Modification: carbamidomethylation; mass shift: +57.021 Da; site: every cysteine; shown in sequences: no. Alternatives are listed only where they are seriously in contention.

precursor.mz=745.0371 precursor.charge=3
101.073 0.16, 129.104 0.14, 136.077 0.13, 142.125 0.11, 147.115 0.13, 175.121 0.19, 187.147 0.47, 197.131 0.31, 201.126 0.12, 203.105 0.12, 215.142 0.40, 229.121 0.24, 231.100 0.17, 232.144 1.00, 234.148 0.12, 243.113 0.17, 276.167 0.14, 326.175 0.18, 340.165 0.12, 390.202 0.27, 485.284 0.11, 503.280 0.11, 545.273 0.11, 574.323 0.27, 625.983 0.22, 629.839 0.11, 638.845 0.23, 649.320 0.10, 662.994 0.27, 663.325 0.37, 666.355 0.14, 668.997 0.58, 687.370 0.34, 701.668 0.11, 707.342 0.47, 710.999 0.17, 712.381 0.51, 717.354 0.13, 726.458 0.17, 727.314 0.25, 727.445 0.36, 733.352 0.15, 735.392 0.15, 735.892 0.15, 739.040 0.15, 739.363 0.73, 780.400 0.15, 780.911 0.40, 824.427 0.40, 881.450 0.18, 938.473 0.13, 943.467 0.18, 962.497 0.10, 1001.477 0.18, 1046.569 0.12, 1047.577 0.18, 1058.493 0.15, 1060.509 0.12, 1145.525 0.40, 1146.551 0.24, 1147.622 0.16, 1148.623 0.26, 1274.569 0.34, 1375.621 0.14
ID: IDENNSHFEGIYIRPTN(deam)GR
Estimated confidence: almost certain, 98%
Calculated mass: 2232.0560 Da; Mass error: +15.0 ppm; Share of listed intensity explained: 43%; Backbone bonds with an ion: 12 of 18; Protein match: 3-keto-disaccharide hydrolase domain-containing protein (RAK27_09725, A0AAW9JTQ1); Species: Carnobacterium maltaromaticum
Peak annotations: 136.077 (imm Y), 175.121 (y1), 201.126 (a2), 229.121 (b2), 232.144 (y2), 545.273 (y5), 574.323 (y10 2+), 625.983 (y16 3+), 629.839 (y11-H2O 2+), 638.845 (y11 2+), 668.997 (y17 3+), 707.342 (y18 3+), 712.381 (y12 2+), 739.040 (parent-H2O 3+), 739.363 (parent-NH3 3+), 780.911 (y13 2+), 824.427 (y14 2+), 881.450 (y15 2+), 938.473 (y16 2+), 1001.477 (b17 2+), 1060.509 (y18 2+)

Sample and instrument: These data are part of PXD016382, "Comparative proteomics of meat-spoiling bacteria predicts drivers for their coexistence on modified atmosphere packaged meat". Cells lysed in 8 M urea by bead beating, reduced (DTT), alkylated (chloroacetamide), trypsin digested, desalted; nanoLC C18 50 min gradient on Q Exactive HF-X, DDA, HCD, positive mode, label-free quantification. The proteins underwent trypsin digestion. Spectra were recorded on Q Exactive HF-X using HCD fragmentation.